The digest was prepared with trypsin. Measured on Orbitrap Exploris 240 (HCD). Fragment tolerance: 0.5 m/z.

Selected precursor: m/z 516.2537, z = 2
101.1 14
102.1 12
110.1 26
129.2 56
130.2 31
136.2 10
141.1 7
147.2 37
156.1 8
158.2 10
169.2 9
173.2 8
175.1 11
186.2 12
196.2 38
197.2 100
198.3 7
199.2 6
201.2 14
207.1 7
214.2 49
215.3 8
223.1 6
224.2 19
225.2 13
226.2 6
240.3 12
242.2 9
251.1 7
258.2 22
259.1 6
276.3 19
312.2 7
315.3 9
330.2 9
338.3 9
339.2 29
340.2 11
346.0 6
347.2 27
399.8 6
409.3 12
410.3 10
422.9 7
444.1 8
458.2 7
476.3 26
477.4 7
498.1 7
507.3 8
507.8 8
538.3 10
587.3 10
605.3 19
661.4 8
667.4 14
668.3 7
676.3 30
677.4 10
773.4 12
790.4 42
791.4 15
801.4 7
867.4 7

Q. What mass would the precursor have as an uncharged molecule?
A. The value is 1030.493 Da, the product of (m/z − 1.00728) and 2.

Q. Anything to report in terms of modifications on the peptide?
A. Modifications to report: none.

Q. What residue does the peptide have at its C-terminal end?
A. Lysine [K].

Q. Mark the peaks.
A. y1+ +K (147.2) | y2+ +E (276.3) | y3+ +A (347.2) | y4+ +E (476.3) | y5+ +E (605.3) | y6+ +A (676.3) | y7+ +N (790.4) | b2+ +QI (242.2) | y1-H2O+ (129.2) | y2-H2O+ (258.2) | y4-H2O+ (458.2) | y5-H2O+ (587.3) | y7-NH3+ (773.4) | b2-H2O+ (224.2) | b3-H2O+ (338.3) | b3-NH3+ (339.2) | b4-H2O+ (409.3) | b5-H2O+ (538.3) | b6-H2O+ (667.4) | b8-H2O+ (867.4) | a1+ (101.1) | a2+ (214.2) | parent-H2O++ (507.3) | y4+ M+1 (477.4) | y6+ M+1 (677.4) | y7+ M+1 (791.4)

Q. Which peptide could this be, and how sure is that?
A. QINAEEAEK, 99%